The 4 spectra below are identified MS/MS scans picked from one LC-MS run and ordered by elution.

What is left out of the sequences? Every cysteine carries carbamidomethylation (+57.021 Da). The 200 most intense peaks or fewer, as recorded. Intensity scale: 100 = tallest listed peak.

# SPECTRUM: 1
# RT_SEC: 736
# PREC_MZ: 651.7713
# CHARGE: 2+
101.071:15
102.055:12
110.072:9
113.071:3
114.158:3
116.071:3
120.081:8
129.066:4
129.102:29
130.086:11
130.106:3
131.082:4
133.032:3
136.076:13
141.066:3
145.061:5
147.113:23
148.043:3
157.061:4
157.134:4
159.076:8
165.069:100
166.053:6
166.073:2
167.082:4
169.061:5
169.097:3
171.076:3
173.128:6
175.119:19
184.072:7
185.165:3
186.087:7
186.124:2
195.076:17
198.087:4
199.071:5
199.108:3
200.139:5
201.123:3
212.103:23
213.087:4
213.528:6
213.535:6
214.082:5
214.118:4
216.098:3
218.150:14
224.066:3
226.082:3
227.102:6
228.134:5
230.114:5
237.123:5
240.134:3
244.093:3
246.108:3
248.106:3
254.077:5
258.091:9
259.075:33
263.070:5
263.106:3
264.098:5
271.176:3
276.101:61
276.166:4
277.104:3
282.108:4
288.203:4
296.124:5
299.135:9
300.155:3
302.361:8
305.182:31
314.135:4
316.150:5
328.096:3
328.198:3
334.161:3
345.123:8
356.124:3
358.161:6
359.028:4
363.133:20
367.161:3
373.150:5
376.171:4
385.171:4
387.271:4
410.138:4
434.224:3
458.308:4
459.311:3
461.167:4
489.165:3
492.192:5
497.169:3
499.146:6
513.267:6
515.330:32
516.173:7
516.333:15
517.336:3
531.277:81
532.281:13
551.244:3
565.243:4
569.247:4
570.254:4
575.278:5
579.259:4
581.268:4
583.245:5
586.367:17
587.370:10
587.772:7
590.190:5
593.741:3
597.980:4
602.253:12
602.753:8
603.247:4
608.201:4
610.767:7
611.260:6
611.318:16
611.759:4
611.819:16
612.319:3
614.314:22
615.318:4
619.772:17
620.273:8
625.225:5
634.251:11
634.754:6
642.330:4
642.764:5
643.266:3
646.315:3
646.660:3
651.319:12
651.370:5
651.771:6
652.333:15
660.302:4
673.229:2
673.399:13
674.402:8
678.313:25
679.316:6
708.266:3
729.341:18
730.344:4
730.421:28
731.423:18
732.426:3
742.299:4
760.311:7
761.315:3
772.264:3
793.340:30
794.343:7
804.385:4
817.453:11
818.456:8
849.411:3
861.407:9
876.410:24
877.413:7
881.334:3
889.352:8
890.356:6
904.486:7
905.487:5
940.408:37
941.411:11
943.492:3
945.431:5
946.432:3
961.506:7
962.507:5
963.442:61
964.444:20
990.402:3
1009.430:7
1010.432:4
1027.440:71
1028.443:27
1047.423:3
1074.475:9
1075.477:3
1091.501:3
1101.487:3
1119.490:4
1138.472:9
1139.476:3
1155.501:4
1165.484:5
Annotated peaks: 147.113 y1 +K | 218.150 y2 +A | 305.182 y3 +S | 434.224 y4 +E | 531.277 y5 +P | 678.313 y6 +M(ox) | 793.340 y7 +D | 940.408 y8 +F | 1027.440 y9 +S | 1155.501 y10 +Q | 276.101 b2 +M(ox)Q | 363.133 b3 +S | 625.225 b5 +FD | 772.264 b6 +M(ox) | 129.102 y1-H2O | 130.086 y1-NH3 | 200.139 y2-H2O | 201.123 y2-NH3 | 513.267 y5-H2O | 614.314 y6-CH4SO | 660.302 y6-H2O | 729.341 y7-CH4SO | 876.410 y8-CH4SO | 963.442 y9-CH4SO | 1009.430 y9-H2O | 1091.501 y10-CH4SO | 1138.472 y10-NH3 | 569.247 y10-H2O++ | 212.103 b2-CH4SO | 258.091 b2-H2O | 259.075 b2-NH3 | 299.135 b3-CH4SO | 345.123 b3-H2O | 492.192 b4-H2O | 608.201 b5-NH3 | 708.266 b6-CH4SO | 248.106 a2 | 619.772 precursor-CH4SO++ | 642.764 precursor-H2O++ | 651.771 precursor++ | 296.124 int(PES-H2O) | 314.135 int(PES) | 385.171 int(PESA) | 410.138 int(FDM(ox)) | 461.167 int(M(ox)PES) | 489.165 int(DM(ox)PE) | 497.169 int(SFDM(ox)) | 101.071 imm(Q) | 102.055 imm(E) | 120.081 imm(F) | 130.106 y1-H2O iso1 | 277.104 b2 iso1 | 532.281 y5 iso1 | 615.318 y6-CH4SO iso1 | 620.273 precursor-CH4SO++ iso1 | 643.266 precursor-H2O++ iso1 | 679.316 y6 iso1 | 730.344 y7-CH4SO iso1 | 794.343 y7 iso1 | 877.413 y8-CH4SO iso1 | 941.411 y8 iso1 | 964.444 y9-CH4SO iso1 | 1010.432 y9-H2O iso1 | 1028.443 y9 iso1 | 1139.476 y10-NH3 iso1
Candidate sequences:
1. M(ox)QSFDM(ox)PESAK (0.99)
Likely also present: KNEEDGSETGSSGSAGAVLR, charge 3, m/z 650.97; its peaks: 175.119 y1 | 288.203 y2 | 387.271 y3 | 458.308 y4 | 515.330 y5 | 586.367 y6 | 673.399 y7 | 730.421 y8 | 760.311 b7 | 817.453 y9 | 889.352 b8 | 904.486 y10 | 961.506 y11 | 990.402 b9 | 1047.423 b10

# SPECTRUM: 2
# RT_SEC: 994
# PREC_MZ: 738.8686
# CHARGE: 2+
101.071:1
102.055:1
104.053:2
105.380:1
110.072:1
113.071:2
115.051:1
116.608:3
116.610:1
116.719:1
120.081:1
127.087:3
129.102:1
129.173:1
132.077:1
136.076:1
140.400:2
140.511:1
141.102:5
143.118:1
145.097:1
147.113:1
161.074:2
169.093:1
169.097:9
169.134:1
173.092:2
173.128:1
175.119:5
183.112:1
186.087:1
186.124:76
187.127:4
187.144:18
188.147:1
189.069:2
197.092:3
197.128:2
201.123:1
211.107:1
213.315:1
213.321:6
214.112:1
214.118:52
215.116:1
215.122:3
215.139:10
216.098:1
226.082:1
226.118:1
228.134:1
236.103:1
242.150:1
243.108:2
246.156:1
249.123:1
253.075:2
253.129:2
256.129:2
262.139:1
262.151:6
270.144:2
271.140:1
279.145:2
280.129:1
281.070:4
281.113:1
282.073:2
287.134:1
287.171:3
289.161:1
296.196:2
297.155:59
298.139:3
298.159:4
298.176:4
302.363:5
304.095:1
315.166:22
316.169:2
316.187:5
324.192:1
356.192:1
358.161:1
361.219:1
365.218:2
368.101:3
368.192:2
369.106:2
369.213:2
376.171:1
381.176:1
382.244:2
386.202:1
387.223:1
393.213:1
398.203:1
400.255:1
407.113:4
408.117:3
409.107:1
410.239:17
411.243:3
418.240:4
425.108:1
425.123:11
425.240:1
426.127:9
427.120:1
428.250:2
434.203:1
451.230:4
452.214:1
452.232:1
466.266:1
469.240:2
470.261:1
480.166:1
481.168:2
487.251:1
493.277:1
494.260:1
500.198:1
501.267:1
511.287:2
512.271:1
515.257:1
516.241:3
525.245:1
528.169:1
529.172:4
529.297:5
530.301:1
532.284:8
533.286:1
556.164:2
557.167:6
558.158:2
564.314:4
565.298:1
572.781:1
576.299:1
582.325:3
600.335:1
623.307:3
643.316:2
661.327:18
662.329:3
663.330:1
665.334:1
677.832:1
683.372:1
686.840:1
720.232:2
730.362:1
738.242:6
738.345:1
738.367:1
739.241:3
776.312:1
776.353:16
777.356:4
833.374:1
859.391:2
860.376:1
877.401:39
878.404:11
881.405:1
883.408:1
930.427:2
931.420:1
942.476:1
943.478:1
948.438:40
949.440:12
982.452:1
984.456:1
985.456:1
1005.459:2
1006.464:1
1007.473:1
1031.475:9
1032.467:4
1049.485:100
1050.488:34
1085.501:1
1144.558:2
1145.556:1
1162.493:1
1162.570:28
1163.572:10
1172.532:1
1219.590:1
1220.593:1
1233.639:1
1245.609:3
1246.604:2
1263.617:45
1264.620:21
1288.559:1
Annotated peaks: 175.119 y1 +R | 262.151 y2 +S | 361.219 y3 +V | 418.240 y4 +G | 532.284 y5 +N | 661.327 y6 +E | 776.353 y7 +D | 877.401 y8 +T | 948.438 y9 +A | 1049.485 y10 +T | 525.245 y10++ | 1162.570 y11 +I | 1263.617 y12 +T | 214.118 b2 +NV | 315.166 b3 +T | 428.250 b4 +I | 529.297 b5 +T | 600.335 b6 +A | 515.257 y5-NH3 | 643.316 y6-H2O | 859.391 y8-H2O | 860.376 y8-NH3 | 930.427 y9-H2O | 1031.475 y10-H2O | 516.241 y10-H2O++ | 1144.558 y11-H2O | 572.781 y11-H2O++ | 1245.609 y12-H2O | 623.307 y12-H2O++ | 197.092 b2-NH3 | 297.155 b3-H2O | 298.139 b3-NH3 | 410.239 b4-H2O | 511.287 b5-H2O | 512.271 b5-NH3 | 582.325 b6-H2O | 683.372 b7-H2O | 186.124 a2 | 287.171 a3 | 400.255 a4 | 145.097 int(TA-CO) | 173.092 int(TA) | 173.128 int(VT-CO) | 183.112 int(VT-H2O) | 187.144 int(TI-CO) | 197.128 int(TI-H2O) | 201.123 int(VT) | 215.139 int(TI) | 271.140 int(NGV) | 298.176 int(TIT-H2O) | 316.187 int(TIT) | 387.223 int(TITA) | 102.055 imm(E) | 187.127 a2 iso1 | 188.147 int(TI-CO) iso1 | 215.122 b2 iso1 | 298.159 b3-H2O iso1 | 316.169 b3 iso1 | 411.243 b4-H2O iso1 | 530.301 b5 iso1 | 533.286 y5 iso1 | 662.329 y6 iso1 | 663.330 y6 iso2 | 777.356 y7 iso1 | 878.404 y8 iso1 | 949.440 y9 iso1 | 1050.488 y10 iso1 | 1145.556 y11-H2O iso1 | 1163.572 y11 iso1 | 1246.604 y12-H2O iso1 | 1264.620 y12 iso1
Candidate sequences:
1. NVTITATDENGVSR (0.99)

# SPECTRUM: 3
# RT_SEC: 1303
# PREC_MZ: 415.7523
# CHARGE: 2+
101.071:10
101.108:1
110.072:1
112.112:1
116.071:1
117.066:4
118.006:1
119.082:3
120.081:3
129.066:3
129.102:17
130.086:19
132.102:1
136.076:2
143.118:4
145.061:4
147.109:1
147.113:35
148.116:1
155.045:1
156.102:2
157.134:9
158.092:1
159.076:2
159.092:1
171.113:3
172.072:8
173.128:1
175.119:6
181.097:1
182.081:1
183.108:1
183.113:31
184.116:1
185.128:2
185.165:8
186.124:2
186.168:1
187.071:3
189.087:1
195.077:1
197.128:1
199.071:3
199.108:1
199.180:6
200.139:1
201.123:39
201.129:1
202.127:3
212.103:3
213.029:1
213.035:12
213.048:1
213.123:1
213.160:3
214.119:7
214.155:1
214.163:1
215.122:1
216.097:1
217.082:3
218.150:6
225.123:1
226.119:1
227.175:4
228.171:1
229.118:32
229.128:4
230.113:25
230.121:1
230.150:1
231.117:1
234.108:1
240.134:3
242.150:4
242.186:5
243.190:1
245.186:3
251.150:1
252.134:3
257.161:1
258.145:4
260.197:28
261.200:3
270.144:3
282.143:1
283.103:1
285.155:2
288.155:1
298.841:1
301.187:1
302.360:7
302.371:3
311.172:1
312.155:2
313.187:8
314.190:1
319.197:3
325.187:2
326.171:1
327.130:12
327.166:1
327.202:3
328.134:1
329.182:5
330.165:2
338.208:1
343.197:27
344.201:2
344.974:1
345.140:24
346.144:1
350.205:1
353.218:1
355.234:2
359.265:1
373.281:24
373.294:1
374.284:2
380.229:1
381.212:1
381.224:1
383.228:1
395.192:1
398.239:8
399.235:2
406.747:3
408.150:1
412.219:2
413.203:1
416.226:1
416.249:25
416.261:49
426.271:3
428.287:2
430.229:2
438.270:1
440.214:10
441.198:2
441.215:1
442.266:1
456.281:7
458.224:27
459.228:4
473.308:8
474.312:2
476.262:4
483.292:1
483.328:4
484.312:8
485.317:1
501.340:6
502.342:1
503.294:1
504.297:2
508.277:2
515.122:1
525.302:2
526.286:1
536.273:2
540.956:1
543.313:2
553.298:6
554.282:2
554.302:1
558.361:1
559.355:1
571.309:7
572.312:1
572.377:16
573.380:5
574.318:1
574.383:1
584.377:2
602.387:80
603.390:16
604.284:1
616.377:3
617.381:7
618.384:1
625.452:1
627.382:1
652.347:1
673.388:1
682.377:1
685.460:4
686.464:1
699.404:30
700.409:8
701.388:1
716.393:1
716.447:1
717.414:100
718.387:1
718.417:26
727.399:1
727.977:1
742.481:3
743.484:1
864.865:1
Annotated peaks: 147.113 y1 +K | 260.197 y2 +L | 373.281 y3 +L | 501.340 y4 +Q | 602.387 y5 +T | 717.414 y6 +D | 229.118 b2 +LD | 330.165 b3 +T | 458.224 b4 +Q | 571.309 b5 +L | 129.102 y1-H2O | 130.086 y1-NH3 | 242.186 y2-H2O | 483.328 y4-H2O | 484.312 y4-NH3 | 584.377 y5-H2O | 699.404 y6-H2O | 350.205 y6-H2O++ | 312.155 b3-H2O | 440.214 b4-H2O | 441.198 b4-NH3 | 553.298 b5-H2O | 554.282 b5-NH3 | 201.123 a2 | 430.229 a4 | 543.313 a5 | 406.747 precursor-H2O++ | 189.087 int(DT-CO) | 199.071 int(DT-H2O) | 199.180 int(LL-CO) | 212.103 int(TQ-H2O) | 214.155 int(QL-CO) | 217.082 int(DT) | 227.175 int(LL) | 230.113 int(TQ) | 242.150 int(QL) | 325.187 int(TQL-H2O) | 327.130 int(DTQ-H2O) | 343.197 int(TQL) | 345.140 int(DTQ) | 355.234 int(QLL) | 456.281 int(TQLL) | 101.071 imm(Q) | 101.108 imm(K) | 148.116 y1 iso1 | 202.127 a2 iso1 | 230.121 b2 iso1 | 231.117 int(TQ) iso1 | 243.190 y2-H2O iso1 | 261.200 y2 iso1 | 328.134 int(DTQ-H2O) iso1 | 344.201 int(TQL) iso1 | 346.144 int(DTQ) iso1 | 374.284 y3 iso1 | 441.215 b4-H2O iso1 | 459.228 b4 iso1 | 485.317 y4-NH3 iso1 | 502.342 y4 iso1 | 554.302 b5-H2O iso1 | 572.312 b5 iso1 | 603.390 y5 iso1 | 700.409 y6-H2O iso1 | 718.417 y6 iso1
Candidate sequences:
1. LDTQLLK (0.99)

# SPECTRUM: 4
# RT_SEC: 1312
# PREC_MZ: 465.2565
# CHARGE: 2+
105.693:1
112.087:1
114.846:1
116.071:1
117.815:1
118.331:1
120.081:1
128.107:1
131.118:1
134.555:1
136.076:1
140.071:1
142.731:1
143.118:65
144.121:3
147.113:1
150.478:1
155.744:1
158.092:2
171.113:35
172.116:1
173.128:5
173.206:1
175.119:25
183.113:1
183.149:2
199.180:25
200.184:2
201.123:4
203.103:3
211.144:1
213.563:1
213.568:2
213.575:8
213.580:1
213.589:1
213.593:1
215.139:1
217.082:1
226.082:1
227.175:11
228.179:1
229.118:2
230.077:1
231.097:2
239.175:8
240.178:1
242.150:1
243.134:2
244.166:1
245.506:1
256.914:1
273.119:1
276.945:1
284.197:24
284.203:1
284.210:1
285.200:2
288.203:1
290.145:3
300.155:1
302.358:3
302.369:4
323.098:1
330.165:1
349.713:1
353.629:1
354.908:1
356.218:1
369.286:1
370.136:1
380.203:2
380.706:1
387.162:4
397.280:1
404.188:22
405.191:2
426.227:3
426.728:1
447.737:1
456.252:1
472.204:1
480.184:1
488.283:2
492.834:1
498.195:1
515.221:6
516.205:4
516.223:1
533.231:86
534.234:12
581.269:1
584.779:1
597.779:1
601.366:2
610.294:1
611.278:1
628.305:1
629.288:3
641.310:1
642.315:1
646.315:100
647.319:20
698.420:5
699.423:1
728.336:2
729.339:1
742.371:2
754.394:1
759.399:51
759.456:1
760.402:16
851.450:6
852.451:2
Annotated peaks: 175.119 y1 +R | 290.145 y2 +D | 404.188 y3 +N | 533.231 y4 +E | 646.315 y5 +L | 759.399 y6 +L | 380.203 y6++ | 171.113 b2 +GL | 284.197 b3 +L | 397.280 b4 +L | 158.092 y1-NH3 | 273.119 y2-NH3 | 387.162 y3-NH3 | 515.221 y4-H2O | 516.205 y4-NH3 | 628.305 y5-H2O | 629.288 y5-NH3 | 742.371 y6-NH3 | 143.118 a2 | 369.286 a4 | 456.252 precursor-H2O++ | 199.180 int(LL-CO) | 215.139 int(LE-CO) | 227.175 int(LL) | 230.077 int(ND) | 243.134 int(LE) | 356.218 int(LLE) | 472.204 int(LEND) | 112.087 imm(R-NH3) | 144.121 a2 iso1 | 172.116 b2 iso1 | 200.184 int(LL-CO) iso1 | 228.179 int(LL) iso1 | 285.200 b3 iso1 | 380.706 y6++ iso1 | 405.191 y3 iso1 | 516.223 y4-H2O iso1 | 534.234 y4 iso1 | 647.319 y5 iso1 | 760.402 y6 iso1
Candidate sequences:
1. GLLLENDR (0.99)

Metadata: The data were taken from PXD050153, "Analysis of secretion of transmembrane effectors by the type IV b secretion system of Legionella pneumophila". Biological source: Legionella pneumophila. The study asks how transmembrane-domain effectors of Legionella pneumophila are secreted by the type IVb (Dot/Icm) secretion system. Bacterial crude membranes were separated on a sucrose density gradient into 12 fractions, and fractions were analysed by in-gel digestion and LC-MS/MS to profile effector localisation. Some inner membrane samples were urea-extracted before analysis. Digested with trypsin. Spectra were acquired by HCD fragmentation; the instrument was Q Exactive.